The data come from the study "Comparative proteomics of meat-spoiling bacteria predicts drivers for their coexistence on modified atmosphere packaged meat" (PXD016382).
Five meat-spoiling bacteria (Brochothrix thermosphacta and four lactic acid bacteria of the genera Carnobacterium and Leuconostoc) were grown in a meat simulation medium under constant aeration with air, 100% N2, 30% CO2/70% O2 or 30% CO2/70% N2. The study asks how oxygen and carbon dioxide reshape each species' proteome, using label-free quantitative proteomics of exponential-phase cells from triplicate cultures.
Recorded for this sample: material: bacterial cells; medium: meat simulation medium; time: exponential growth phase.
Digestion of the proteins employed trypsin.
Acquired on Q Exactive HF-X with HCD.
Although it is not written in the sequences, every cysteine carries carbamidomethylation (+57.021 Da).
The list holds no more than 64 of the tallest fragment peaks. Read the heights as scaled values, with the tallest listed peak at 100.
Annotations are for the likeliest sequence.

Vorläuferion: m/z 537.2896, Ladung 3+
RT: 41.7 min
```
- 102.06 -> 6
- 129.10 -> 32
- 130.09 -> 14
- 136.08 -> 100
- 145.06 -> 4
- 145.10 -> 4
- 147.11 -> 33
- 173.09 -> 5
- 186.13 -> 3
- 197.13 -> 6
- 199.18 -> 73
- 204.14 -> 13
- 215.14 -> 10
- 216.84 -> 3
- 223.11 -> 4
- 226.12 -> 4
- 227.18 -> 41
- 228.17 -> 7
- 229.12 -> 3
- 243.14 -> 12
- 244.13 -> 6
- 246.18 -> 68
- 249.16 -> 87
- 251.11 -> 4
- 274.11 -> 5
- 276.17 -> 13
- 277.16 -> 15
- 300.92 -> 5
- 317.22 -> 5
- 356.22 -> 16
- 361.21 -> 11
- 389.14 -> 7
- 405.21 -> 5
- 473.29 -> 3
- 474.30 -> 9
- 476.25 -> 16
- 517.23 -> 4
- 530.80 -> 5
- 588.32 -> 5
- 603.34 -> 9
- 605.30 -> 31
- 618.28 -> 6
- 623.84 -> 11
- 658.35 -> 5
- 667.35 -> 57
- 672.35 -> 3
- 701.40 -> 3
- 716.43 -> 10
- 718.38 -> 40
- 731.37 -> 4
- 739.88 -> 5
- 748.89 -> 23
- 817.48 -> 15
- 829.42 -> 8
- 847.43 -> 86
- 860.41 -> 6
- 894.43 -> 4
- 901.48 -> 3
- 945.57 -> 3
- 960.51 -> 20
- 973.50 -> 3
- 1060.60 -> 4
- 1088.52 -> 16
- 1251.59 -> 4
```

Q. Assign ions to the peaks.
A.
147.11 y1 +K
246.18 y2 +V
361.21 y3 +D
474.30 y4 +I
603.34 y5 +E
716.43 y6 +I
817.48 y7 +T
945.57 y8 +K
473.29 y8²⁺
1060.60 y9 +D
530.80 y9²⁺
623.84 y11²⁺ +GE
667.35 y12²⁺ +S
748.89 y13²⁺ +Y
277.16 b2 +LY
894.43 b8
129.10 y1-H2O
130.09 y1-NH3
228.17 y2-H2O
658.35 y12-H2O²⁺
739.88 y13-H2O²⁺
249.16 a2
145.06 int. SG
197.13 int. TI-H2O
215.14 int. TI
223.11 int. YS-CO
229.12 int. ID
243.14 int. IE
244.13 int. DK
251.11 int. YS
274.11 int. SGE
389.14 int. SGED
102.06 Imm-E
136.08 Imm-Y

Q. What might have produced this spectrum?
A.
- LYSGEDKTIEIDVK, 0.99
Likely also present: ILEIEAETR (2+, m/z 537.30): b2 227.18, y2 276.17, b3 356.22, y3 405.21, y4 476.25, y5 605.30, y6 718.38, y7 847.43, y8 960.51